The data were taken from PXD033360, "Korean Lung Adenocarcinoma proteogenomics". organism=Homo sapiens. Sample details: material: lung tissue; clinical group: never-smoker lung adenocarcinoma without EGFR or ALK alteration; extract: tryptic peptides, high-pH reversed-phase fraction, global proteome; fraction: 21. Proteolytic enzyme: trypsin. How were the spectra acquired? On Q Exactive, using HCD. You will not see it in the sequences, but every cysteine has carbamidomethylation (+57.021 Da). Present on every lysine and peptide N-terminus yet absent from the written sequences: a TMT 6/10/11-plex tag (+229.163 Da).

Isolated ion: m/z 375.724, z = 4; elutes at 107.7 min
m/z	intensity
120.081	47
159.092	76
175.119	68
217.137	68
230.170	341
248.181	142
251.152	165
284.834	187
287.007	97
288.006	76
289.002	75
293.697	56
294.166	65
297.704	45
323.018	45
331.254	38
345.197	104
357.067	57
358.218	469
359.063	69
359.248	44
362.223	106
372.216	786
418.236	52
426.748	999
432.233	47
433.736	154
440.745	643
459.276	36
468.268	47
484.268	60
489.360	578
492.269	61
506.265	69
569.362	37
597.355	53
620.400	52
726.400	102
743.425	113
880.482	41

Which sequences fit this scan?
DRLEHMLK [99%]

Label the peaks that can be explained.
- y2, 489.360
- y3, 620.400
- b1, 345.197
- b2^2, 251.152
- b4, 743.425
- b4^2, 372.216
- b5, 880.482
- b5^2, 440.745
- b5^3, 294.166
- b6^2, 506.265
- y1-NH3, 359.248
- b2-NH3, 484.268
- b3-NH3, 597.355
- b4-NH3, 726.400
- b5-NH3^2, 432.233
- whole tag, 230.170

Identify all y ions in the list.
y2 and y3.

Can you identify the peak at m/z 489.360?
The identity of the m/z 489.360 peak is y2: the last 2 residues (LK), charge 1+.

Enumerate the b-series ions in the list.
b1, b2, b4, b5 and b6.

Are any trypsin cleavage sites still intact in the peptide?
The enzyme failed to cut after R2, giving a count of 1.